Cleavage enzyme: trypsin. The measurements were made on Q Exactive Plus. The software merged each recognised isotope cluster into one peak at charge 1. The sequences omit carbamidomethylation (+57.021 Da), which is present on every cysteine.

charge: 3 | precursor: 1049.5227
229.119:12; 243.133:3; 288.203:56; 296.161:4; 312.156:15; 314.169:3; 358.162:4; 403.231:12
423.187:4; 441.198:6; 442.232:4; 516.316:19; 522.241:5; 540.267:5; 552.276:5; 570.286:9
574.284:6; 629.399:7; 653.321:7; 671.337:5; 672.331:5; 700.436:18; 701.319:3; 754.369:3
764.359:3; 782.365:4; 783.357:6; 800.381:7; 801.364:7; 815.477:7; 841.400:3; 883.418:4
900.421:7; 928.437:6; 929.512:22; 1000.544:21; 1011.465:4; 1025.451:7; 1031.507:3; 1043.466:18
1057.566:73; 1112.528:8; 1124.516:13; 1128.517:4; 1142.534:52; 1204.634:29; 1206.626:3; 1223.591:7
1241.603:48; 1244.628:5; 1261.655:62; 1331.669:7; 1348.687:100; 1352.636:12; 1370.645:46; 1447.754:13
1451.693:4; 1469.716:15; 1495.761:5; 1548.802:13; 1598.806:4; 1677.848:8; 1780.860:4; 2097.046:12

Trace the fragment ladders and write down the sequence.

The uncharged mass of the precursor at m/z 1049.5227 (3+) is 3145.546 Da.

Starting from water plus a proton (19.018), the y series reads from the C-terminus:
y2 288.203: +269.185 = a mass that would fit L/I + R
y3 403.231: +115.028 = D
y4 516.316: +113.085 = L/I
y5 629.399: +113.083 = L/I
y6 700.436: +71.037 = A
y8 929.512: +229.076 = a mass that would fit D + N
y9 1000.544: +71.032 = A
y10 1057.566: +57.022 = G
y11 1204.634: +147.068 = F
y12 1261.655: +57.021 = G
y13 1348.687: +87.032 = S
y14 1447.754: +99.067 = V
y15 1548.802: +101.048 = T
y16 1677.848: +129.046 = E
The last y ion falls 1468.71 short of MH+, which corresponds to residues not identified by this step

From a start of one proton (1.007), the b ions read from the N-terminal end:
b2 243.133: +242.126 = a mass that would fit E + L/I, or K + N
b3 314.169: +71.036 = A
b4 442.232: +128.063 = Q
b5 570.286: +128.054 = Q
b6 671.337: +101.051 = T
b7 800.381: +129.044 = E
b8 928.437: +128.056 = Q
b9 1043.466: +115.029 = D
b10 1142.534: +99.068 = V
b11 1241.603: +99.069 = V
b12 1370.645: +129.042 = E
b13 1469.716: +99.071 = V

Putting the steps together: [242.126 Da]AQQTEQDVVEVETVSGFGA[229.076 Da]ALLD[269.185 Da]. This is not a full sequence. Read L as L or I.

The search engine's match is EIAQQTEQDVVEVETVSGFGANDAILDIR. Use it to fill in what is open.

The gap of 242.126 is EI, calculated 242.127.
The gap of 229.076 is ND, calculated 229.070.
The gap of 269.185 is IR, calculated 269.185.
Whole peptide: calculated 3145.542 Da, measured 3145.546.

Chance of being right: 99%
Ions assigned:
internal VE: 229.119
b2: 243.133
y2: 288.203
b3-H2O: 296.161
b3: 314.169
internal EVE: 358.162
y3: 403.231
b4: 442.232
y4: 516.316
b5-H2O: 552.276
b5: 570.286
y5: 629.399
b6-H2O: 653.321
b6: 671.337
y6: 700.436
b7-H2O: 782.365
b7-NH3: 783.357
b7: 800.381
b8: 928.437
y8: 929.512
y9: 1000.544
b9-H2O: 1025.451
b9: 1043.466
y10: 1057.566
b10-H2O: 1124.516
b10: 1142.534
y11: 1204.634
b11-H2O: 1223.591
b11: 1241.603
y12-NH3: 1244.628
y12: 1261.655
y13-NH3: 1331.669
y13: 1348.687
b12-H2O: 1352.636
b12: 1370.645
y14: 1447.754
b13-H2O: 1451.693
b13: 1469.716
y15: 1548.802
y16: 1677.848
b16-H2O: 1780.860